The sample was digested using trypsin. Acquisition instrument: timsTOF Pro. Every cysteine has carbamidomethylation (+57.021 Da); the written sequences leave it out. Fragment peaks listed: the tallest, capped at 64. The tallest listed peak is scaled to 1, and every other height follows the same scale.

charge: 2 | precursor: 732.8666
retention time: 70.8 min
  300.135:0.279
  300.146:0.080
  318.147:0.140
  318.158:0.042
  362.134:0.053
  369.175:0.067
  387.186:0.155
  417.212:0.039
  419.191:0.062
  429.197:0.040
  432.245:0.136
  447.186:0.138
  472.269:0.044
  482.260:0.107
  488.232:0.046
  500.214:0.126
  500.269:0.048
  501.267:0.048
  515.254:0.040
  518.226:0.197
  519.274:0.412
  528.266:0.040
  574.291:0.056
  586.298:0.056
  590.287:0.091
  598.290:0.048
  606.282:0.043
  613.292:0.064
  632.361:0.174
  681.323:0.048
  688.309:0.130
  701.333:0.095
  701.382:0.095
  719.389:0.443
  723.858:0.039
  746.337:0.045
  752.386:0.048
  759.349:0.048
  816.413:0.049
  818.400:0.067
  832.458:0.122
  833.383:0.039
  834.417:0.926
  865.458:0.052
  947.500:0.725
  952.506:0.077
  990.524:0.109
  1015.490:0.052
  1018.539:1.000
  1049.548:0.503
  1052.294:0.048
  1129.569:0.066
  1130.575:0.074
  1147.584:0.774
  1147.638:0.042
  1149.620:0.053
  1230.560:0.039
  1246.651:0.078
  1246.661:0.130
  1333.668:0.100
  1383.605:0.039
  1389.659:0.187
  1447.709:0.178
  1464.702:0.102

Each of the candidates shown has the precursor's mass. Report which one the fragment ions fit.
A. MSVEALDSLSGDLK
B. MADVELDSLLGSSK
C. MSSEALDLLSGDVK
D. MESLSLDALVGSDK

Pick A, MSVEALDSLSGDLK. b and y ions that find a matching peak: 15 for A, 2 for B, 2 for C and 1 for D.

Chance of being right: 99%
Fragment matches: 432.245 -> y4+, 519.274 -> y5+, 632.361 -> y6+, 719.389 -> y7+, 834.417 -> y8+, 947.500 -> y9+, 1018.539 -> y10+, 1147.584 -> y11+, 574.291 -> y11++, 1246.651 -> y12+, 1333.668 -> y13+, 318.147 -> b3+, 447.186 -> b4+, 518.226 -> b5+, 746.337 -> b7+, 501.267 -> y5-H2O+, 701.382 -> y7-H2O+, 816.413 -> y8-H2O+, 1129.569 -> y11-H2O+, 300.135 -> b3-H2O+, 500.214 -> b5-H2O+, 613.292 -> b6-H2O+, 723.858 -> precursor-H2O++, 387.186 -> int SVEA, 429.197 -> int EALD, 1130.575 -> y11-H2O+ iso1